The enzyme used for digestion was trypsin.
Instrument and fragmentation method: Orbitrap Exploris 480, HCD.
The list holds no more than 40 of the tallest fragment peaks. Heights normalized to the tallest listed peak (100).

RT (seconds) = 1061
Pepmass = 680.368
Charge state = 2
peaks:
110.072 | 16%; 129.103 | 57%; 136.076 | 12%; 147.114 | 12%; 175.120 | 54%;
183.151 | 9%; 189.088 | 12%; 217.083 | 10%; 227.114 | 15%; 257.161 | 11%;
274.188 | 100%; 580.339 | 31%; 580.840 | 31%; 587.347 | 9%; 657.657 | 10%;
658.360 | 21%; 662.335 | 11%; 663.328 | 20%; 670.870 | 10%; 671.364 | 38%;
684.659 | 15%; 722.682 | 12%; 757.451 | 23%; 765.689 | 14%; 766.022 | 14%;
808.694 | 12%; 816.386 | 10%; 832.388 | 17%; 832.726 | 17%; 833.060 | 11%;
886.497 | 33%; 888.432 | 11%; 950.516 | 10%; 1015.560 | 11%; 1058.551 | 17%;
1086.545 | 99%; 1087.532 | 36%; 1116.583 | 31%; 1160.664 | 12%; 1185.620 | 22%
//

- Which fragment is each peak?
  - 175.120: y1
- 274.188: y2
- 587.347: y5
- 757.451: y7
- 886.497: y8
- 1015.560: y9
- 1116.583: y10
- 1086.545: b10
- 1185.620: b11
- 257.161: y2-NH3
- 227.114: b2-NH3
- 1058.551: a10
- 671.364: parent-H2O(2+)

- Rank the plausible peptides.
  SRTEEAVLAEVR
Reliability: 99%

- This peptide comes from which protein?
  Ribosomal protein uS12 methylthiotransferase RimO (rimO, A0A8S0X6G2), residues 174 to 185.

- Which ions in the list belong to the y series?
  y1, y2, y5, y7, y8, y9 and y10.

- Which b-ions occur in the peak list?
  b10 and b11.

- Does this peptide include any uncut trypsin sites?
  The missed-cleavage count is 1, with no cut after R2.